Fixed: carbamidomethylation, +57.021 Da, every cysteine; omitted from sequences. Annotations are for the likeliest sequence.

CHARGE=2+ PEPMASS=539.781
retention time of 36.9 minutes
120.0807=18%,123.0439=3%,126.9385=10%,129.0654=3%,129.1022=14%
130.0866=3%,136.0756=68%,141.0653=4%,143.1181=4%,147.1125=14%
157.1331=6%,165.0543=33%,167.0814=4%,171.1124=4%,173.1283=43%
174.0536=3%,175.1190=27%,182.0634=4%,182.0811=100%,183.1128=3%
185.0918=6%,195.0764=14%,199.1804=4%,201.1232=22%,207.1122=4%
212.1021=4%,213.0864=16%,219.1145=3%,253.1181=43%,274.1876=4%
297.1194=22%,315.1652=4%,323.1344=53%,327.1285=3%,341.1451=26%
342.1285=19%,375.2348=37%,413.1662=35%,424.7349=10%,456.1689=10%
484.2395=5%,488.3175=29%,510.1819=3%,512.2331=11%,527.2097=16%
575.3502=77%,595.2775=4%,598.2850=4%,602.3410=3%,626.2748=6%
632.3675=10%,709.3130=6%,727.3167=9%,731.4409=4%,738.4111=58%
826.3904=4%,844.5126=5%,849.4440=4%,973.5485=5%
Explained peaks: 175.12 y1 +R | 274.19 y2 +V | 375.23 y3 +T | 488.32 y4 +L | 575.35 y5 +S | 738.41 y6 +Y | 213.09 b2 +(pyro)-QT | 341.15 b3 +Q | 849.44 y7-NH3 | 424.73 y7-H2O(2+) | 195.08 b2-H2O | 323.13 b3-H2O | 185.09 a2 | 173.13 SL-CO internal | 183.11 SL-H2O internal | 201.12 SL internal | 136.08 immonium Y
Call: (pyro)-QTQYSLTVR, 0.99
Modifications: cyclisation to pyroglutamate on the N-terminus; Elemental formula: C47H75N13O16; Matched intensity: 51%; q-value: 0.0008; Observed mass: 1077.547 Da; Order not fixed by the main ion series: Q1-T2

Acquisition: Protein digestion was performed with trypsin. Fragmentation was carried out by HCD.